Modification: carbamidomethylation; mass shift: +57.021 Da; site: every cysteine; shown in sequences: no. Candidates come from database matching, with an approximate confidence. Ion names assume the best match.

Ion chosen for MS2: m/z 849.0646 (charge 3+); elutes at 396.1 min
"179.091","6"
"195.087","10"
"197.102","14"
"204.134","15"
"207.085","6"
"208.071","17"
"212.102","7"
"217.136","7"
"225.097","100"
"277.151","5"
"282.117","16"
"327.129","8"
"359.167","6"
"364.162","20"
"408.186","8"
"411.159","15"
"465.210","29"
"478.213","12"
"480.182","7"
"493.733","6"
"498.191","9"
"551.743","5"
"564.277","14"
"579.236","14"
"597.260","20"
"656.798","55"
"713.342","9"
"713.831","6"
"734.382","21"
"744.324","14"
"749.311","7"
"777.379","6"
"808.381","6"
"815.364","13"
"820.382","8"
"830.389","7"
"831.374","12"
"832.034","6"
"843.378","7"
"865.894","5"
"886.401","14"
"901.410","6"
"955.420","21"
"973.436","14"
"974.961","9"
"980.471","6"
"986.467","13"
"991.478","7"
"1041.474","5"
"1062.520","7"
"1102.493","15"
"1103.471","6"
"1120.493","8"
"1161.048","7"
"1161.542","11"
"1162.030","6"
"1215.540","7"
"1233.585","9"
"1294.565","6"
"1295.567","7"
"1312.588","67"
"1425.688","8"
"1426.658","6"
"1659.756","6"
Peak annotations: y2 204.134, y3 364.162, y4 465.210, y5 564.277, y7 734.382, y9 986.467, y9²⁺ 493.733, y11 1215.540, y12 1312.588, y12²⁺ 656.798, y13²⁺ 713.342, y15 1659.756, y15²⁺ 830.389, y18²⁺ 974.961, y22²⁺ 1161.048, b2 225.097, b3 282.117, b4 411.159, b5 498.191, b6 597.260, b7 744.324, b8 815.364, b8²⁺ 408.186, b9 886.401, b10 973.436, b11 1120.493, b12 1233.585, y12-H2O 1294.565, y12-NH3 1295.567, b2-H2O 207.085, b5-H2O 480.182, b10-H2O 955.420, b10-H2O²⁺ 478.213, b11-H2O 1102.493, b11-H2O²⁺ 551.743, b14-H2O 1426.658, b14-H2O²⁺ 713.831, a2 197.102, prec-NH3³⁺ 843.378, internal HG 195.087, internal PN 212.102, internal PND 327.129, y22²⁺+i 1161.542
Best hit: SHGESVFAASFLPNDHDGIVTCGK
Reliability: 99%
Mass error: +0.6 ppm | Bonds covered: 18 of 23 | Neutral mass: 2544.172 Da | Order not shown by the fragments: S1-H2, N14-D15, H16-D17, G18-I19, G23-K24

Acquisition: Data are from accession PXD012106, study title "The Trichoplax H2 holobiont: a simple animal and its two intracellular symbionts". The sample was prepared from Trichoplax sp. H2. Peptides were produced with trypsin as the protease. Which instrument and fragmentation? Q Exactive and HCD.